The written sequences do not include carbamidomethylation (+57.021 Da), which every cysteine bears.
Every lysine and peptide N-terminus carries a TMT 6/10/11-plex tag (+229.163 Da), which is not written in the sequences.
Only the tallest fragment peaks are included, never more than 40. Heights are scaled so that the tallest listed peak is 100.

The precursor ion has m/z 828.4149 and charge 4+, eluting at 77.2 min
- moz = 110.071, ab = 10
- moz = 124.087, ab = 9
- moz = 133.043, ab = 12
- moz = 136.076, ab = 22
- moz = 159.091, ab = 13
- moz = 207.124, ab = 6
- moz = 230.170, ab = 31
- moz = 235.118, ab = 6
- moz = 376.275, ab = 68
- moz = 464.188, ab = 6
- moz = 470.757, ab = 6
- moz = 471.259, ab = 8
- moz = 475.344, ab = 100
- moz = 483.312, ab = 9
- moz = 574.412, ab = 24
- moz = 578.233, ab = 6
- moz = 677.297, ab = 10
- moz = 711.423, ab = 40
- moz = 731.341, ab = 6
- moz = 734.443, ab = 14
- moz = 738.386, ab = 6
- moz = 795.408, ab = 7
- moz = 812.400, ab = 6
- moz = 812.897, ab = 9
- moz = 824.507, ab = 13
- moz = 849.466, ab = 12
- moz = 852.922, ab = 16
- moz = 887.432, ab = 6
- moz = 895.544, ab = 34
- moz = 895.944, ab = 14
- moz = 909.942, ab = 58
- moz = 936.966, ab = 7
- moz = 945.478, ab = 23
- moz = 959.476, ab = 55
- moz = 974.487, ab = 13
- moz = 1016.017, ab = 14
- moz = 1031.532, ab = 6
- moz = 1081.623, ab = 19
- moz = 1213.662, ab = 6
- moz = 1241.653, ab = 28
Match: GPVLDIAWCPHNDNVIASGSEDCVVK
Conf.: 90%
Formula: C138[13C]8H230N36[15N]2O45S2
Precursor mass error: -6.7 ppm
Cleavages seen: 17 of 25
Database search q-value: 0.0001
Species: Drosophila melanogaster
Measured neutral mass: 3309.630 Da
Ion assignments:
376.275: y1
475.344: y2
574.412: y3
734.443: y4
849.466: y5
483.312: b3
711.423: b5
824.507: b6
895.544: b7
1081.623: b8
1241.653: b9
738.386: b11^2
795.408: b12^2
852.922: b13^2
909.942: b14^2
959.476: b15^2
1016.017: b16^2
1213.662: a9
207.124: int PH-CO
235.118: int PH
464.188: int PHND
578.233: int PHNDN
677.297: int PHNDNV
110.071: Imm-H
133.043: Imm-C(cam)
159.091: Imm-W
230.170: cleaved tag

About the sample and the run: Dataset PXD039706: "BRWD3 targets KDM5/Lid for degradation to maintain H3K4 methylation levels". Sample origin: Drosophila melanogaster. 18-24 h embryos lysed in NP40 buffer; anti-HA magnetic bead IP; methanol/chloroform precipitation, trypsin digestion, TMT10plex labelling, pooled; MudPIT (C18/SCX) nanoLC-MS/MS with data-dependent HCD on Orbitrap. Proteolysis was carried out with trypsin. Peptides were fragmented with HCD and the spectra were recorded on Orbitrap Fusion.